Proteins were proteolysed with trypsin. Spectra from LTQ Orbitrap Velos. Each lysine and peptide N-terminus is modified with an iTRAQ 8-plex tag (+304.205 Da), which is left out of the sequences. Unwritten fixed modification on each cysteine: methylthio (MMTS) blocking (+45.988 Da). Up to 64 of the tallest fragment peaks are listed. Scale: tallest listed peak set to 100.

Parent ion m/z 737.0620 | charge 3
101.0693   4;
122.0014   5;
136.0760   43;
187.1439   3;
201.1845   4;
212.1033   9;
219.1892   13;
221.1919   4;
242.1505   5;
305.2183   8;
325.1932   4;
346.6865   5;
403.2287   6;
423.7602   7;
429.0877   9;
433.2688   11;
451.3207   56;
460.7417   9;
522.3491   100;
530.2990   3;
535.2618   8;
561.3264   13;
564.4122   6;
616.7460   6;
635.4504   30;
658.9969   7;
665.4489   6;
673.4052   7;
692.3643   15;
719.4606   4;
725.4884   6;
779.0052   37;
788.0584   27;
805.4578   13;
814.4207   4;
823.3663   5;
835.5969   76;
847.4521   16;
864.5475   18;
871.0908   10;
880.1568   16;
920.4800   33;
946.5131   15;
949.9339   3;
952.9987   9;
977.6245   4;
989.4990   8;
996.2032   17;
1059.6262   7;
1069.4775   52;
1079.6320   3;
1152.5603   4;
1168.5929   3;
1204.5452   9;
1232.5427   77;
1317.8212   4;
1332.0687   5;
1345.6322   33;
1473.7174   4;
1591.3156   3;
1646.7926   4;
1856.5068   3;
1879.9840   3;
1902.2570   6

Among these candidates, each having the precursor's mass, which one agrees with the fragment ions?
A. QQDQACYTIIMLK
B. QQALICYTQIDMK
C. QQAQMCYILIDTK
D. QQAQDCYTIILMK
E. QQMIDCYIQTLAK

Option E. Number of matched b and y ions: 4 for A, 3 for B, 3 for C, 3 for D and 14 for E.

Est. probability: 0.90
Peak assignments: 101.0693 imm. Q, 136.0760 imm. Y, 242.1505 internal IQ, 305.2183 cleaved tag, 423.7602 y5-H2O(2+), 433.2688 b1, 451.3207 y1, 522.3491 y2, 561.3264 b2, 635.4504 y3, 692.3643 b3, 719.4606 y4-NH3, 805.4578 b4, 864.5475 y5, 920.4800 b5, 977.6245 y6, 1069.4775 b6, 1204.5452 a7, 1232.5427 b7, 1345.6322 b8, 1473.7174 b9